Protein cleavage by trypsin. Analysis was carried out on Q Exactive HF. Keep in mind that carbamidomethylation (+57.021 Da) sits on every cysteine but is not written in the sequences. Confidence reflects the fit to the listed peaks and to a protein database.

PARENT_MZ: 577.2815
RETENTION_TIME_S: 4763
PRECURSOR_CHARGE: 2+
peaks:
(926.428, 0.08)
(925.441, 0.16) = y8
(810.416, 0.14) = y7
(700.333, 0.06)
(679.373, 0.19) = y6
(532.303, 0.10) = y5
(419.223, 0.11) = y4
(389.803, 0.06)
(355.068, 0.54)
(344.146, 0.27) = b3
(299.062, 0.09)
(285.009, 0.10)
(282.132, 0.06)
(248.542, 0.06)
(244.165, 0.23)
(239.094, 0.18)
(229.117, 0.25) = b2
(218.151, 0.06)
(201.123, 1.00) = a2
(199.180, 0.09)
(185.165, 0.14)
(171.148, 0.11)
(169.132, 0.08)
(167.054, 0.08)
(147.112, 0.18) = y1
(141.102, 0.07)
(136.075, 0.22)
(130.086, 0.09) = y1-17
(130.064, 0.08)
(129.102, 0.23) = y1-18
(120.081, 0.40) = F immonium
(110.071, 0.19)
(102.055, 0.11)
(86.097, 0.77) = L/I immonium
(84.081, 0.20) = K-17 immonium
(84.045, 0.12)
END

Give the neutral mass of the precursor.
The m/z less the proton mass (1.00728), all multiplied by 2, is 1152.548 Da.

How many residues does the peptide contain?
10 residues in total.

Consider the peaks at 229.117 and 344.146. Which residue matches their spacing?
A residue mass of 115.027, that of aspartate (D), matches the observed gap of 115.029.

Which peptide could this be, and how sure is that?
DLDMFINASK [near certain]

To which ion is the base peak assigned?
Identity of m/z 201.123: a2 - the first 2 residues (DL), charge 1+, minus CO.

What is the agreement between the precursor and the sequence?
Against the calculated m/z of 577.2815, the error is -0.1 ppm.

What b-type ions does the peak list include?
b2 and b3.